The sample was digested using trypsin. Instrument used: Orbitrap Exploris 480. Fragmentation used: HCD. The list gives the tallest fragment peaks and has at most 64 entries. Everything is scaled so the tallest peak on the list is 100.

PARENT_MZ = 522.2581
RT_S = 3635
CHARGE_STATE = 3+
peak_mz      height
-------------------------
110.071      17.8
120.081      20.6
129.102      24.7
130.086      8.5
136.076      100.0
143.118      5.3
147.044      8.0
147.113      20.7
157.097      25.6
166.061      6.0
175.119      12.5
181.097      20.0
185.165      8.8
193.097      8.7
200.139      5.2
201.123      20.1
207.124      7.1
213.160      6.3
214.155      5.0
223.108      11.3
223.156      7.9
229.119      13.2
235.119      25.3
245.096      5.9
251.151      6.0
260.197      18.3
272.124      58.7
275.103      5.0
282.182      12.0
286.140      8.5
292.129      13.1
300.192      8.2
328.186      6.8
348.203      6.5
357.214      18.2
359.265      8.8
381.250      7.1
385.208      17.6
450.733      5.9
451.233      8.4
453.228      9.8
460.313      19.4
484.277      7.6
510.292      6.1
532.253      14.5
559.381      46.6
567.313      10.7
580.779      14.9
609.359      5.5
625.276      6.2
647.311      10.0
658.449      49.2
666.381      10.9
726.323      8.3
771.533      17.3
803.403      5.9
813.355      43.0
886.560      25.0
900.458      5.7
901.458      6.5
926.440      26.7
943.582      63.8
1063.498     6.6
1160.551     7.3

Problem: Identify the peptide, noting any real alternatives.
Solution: YQIPHISTGDMFR (secure)

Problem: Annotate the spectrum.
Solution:
  110.071 immonium H
  120.081 immonium F
  136.076 immonium Y
  175.119 y1
  275.103 b2-NH3
  292.129 b2
  348.203 int(IPH)
  453.228 y3
  532.253 y9++
  580.779 y10++
  625.276 y5
  726.323 y6
  813.355 y7
  926.440 y8
  1063.498 y9
  1160.551 y10

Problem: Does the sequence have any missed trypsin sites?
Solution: No, none.

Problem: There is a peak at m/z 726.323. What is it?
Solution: m/z 726.323 corresponds to y6, i.e. the last 6 residues (TGDMFR), charge 1+.